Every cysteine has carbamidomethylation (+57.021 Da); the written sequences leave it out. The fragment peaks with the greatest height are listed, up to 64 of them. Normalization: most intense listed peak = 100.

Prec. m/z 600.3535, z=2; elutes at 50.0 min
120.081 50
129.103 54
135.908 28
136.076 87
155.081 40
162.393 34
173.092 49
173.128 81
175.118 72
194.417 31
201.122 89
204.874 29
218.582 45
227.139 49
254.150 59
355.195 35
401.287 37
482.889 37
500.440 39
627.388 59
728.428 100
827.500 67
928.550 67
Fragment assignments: y1 +R = 175.118 | y3 +LL = 401.287 | y5 +PE = 627.388 | y6 +T = 728.428 | y7 +V = 827.500 | y8 +T = 928.550 | b2 +AT = 173.092 | b2-H2O = 155.081 | b3-H2O = 254.150 | b4-H2O = 355.195 | TV-CO internal = 173.128 | TV internal = 201.122
Peptide matches:
* ATVTVTPELLR, 99%
Matched intensity: 61%; Backbone bonds with an ion: 7 of 10; From protein: Peptidase S53 domain-containing protein (PROFUN_15294, A0A2P6MMB1); Location: 191-201; Organism: Planoprotostelium fungivorum; Measured neutral mass: 1198.692 Da; Order not fixed by the main ion series: A1-T2, P7-E8

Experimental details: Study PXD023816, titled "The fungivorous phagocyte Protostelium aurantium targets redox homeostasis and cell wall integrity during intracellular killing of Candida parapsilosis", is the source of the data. Species listed for the study: Lodderomyces parapsilosis and Planoprotostelium fungivorum. Amoebae sonicated; granule-enriched pellet extracted with 2% acetic acid, concentrated (10 kDa filter), reduced, alkylated, precipitated, trypsin/LysC digested; nano-LC (Acclaim PepMap C18, 50 cm) on Q Exactive HF, positive mode, data-dependent Top15 HCD. Sample details: material: amoeba trophozoite cytoplasmic granules; medium: 2 mM phosphate buffer with Candida parapsilosis as food; extract: 2% acetic acid extract of membrane pellet, 10 kDa concentrated. The peptides come from proteins digested with trypsin. The mass spectrometer was Q Exactive HF.